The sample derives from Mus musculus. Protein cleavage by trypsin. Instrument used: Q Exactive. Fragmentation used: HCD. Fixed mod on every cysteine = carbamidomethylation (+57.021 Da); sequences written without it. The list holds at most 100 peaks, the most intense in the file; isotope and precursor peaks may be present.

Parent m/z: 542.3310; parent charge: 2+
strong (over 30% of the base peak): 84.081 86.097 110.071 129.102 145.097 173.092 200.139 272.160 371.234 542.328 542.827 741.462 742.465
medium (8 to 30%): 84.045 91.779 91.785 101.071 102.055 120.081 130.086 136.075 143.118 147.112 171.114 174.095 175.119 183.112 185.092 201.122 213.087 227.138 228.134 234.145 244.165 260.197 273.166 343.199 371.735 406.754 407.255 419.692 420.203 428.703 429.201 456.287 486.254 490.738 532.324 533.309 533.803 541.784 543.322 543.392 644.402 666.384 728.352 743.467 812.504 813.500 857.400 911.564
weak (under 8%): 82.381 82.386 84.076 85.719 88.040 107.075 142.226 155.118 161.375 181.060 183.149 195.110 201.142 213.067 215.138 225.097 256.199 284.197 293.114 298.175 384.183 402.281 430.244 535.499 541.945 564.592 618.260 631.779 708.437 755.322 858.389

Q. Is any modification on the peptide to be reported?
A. Nope.

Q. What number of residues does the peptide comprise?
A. Length: 10 residues.

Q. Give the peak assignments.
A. 84.045 imm(E-H2O), 84.081 imm(K-NH3), 86.097 imm(L/I), 102.055 imm(E), 129.102 y1-H2O, 130.086 y1-NH3, 143.118 internal AV-CO, 145.097 a2, 147.112 y1, 171.114 internal AV, 173.092 b2, 174.095 b2 13C, 244.165 a3, 272.160 b3, 273.166 b3 13C, 343.199 b4, 371.234 y6^2, 371.735 y6^2 13C, 402.281 y3, 406.754 y7^2, 407.255 y7^2 13C, 456.287 y8^2, 542.328 prec^2, 542.827 prec^2 13C, 644.402 y5, 741.462 y6, 742.465 y6 13C, 743.467 y6 13C2, 812.504 y7, 813.500 y7 13C, 911.564 y8

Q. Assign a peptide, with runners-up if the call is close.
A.
* TAVAPIERVK - confident

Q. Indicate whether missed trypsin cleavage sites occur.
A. Number missed: 1, directly after R8.

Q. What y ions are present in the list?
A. y1, y3, y5, y6, y7 and y8.